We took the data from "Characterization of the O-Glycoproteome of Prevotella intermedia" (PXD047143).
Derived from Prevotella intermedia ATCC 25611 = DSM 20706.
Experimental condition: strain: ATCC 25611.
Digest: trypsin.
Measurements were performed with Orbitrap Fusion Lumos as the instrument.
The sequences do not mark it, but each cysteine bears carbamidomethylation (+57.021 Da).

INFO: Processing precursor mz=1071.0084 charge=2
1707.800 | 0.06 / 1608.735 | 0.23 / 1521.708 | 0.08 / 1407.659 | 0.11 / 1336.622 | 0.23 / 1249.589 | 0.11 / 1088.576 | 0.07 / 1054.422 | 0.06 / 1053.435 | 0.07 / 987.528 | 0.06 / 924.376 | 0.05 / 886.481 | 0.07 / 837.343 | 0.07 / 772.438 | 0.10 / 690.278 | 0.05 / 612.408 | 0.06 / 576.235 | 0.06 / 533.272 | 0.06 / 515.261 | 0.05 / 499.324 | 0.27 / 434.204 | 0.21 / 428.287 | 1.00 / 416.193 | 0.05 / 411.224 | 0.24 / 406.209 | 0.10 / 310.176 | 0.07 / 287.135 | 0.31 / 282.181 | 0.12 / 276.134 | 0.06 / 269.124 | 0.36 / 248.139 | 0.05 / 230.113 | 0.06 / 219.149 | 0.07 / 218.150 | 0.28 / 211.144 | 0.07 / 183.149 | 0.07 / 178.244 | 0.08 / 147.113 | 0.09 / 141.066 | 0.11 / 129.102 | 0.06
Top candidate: no reliable match